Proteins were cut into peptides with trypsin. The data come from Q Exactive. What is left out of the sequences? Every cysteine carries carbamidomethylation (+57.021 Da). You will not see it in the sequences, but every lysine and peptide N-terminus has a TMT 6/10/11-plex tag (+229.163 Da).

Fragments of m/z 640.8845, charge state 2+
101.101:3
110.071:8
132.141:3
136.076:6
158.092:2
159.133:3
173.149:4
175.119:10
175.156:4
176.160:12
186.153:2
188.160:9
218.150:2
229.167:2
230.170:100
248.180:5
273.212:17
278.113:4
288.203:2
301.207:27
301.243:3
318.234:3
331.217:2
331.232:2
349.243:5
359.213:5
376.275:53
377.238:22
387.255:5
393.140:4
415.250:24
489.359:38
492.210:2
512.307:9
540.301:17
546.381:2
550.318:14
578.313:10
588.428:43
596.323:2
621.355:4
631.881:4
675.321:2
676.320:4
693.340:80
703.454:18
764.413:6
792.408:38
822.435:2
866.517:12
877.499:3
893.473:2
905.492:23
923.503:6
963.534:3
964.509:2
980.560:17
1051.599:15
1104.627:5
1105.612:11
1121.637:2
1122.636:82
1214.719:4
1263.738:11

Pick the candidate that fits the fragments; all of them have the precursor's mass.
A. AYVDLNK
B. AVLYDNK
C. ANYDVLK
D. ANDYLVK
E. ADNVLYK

Final answer: C, ANYDVLK.

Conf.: 99%
Ions assigned:
136.076	immonium Y
230.170	intact tag
273.212	a1
278.113	internal-NY
301.207	b1
376.275	y1
387.255	a2
393.140	internal-NYD
415.250	b2
489.359	y2
492.210	internal-NYDV
550.318	a3
578.313	b3
588.428	y3
631.881	p-H2O 2+
693.340	b4
703.454	y4
764.413	a5
792.408	b5
866.517	y5
877.499	a6
905.492	b6
963.534	y6-NH3
980.560	y6